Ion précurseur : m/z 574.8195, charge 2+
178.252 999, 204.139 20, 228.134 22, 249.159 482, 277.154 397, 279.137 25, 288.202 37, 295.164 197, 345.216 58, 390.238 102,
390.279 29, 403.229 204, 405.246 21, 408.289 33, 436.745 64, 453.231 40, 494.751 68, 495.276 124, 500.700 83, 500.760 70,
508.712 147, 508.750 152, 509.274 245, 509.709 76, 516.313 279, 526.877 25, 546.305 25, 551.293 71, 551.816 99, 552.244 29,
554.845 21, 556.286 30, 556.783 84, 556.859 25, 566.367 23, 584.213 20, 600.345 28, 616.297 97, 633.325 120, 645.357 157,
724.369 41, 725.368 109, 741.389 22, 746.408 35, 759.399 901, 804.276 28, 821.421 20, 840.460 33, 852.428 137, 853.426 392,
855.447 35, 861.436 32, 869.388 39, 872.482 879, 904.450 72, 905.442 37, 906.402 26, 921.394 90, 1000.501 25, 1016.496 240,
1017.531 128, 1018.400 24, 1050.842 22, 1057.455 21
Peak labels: 288.20: y2; 403.23: y3; 516.31: y4; 645.36: y5; 759.40: y6; 872.48: y7; 436.75: y7^2; 277.15: b2; 390.24: b3; 633.33: b5; 746.41: b6; 861.44: b7; 1017.53: b8; 509.27: b8^2; 741.39: y6-18; 616.30: b5-17; 1000.50: b8-17; 500.76: b8-17^2; 249.16: a2; 228.13: int IN
First choice: YLINEIDRI, probability 99%
Mods: none | Elemental formula: C52H85N13O16 | Intensity explained: 52% | Protein match: Dystonin (DST, Q03001) | Protein positions: 981-989 | Order taken from the database: Y1-L2

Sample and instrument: organism=Homo sapiens. Sample details: strain: JY cell line. No enzymatic digestion preceded the measurement of these peptides. Fragmentation method: CID.